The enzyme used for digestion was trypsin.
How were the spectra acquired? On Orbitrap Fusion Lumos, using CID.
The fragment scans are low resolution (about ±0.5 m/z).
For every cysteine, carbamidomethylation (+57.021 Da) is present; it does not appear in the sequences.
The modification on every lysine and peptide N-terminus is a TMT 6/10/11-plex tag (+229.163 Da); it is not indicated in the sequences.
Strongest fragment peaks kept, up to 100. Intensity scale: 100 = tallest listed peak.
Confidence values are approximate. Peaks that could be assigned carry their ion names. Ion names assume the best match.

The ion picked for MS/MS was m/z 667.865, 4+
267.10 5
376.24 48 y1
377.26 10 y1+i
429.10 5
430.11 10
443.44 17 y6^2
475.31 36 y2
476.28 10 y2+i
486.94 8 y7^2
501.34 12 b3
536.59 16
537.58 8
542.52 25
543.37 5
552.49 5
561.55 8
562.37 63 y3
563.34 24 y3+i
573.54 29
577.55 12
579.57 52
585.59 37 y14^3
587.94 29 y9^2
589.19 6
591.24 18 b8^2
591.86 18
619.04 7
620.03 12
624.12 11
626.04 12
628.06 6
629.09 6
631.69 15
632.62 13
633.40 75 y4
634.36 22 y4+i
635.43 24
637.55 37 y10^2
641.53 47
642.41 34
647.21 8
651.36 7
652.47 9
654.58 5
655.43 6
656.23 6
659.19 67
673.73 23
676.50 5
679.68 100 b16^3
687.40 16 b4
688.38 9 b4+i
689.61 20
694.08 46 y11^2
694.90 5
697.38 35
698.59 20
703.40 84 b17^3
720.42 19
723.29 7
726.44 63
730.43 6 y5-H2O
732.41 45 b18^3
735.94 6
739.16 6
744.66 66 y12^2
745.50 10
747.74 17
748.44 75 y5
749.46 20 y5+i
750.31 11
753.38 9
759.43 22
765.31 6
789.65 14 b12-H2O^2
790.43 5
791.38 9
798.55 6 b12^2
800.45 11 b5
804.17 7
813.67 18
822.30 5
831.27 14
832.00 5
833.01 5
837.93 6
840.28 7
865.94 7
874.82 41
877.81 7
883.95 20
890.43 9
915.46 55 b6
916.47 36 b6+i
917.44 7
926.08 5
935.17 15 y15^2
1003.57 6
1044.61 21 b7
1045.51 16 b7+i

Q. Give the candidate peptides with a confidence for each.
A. SLAWLDEHTLVTTSHDASVK
Est. probability: 0.99

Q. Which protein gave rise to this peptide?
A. WD repeat-containing protein 1 (WDR1, O75083), residues 581 to 600.

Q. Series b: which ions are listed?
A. b3, b4, b5, b6, b7, b8, b12, b16, b17 and b18.

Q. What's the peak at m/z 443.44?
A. mz=443.44; ion=y6^2; description=the last 6 residues (HDASVK), charge 2+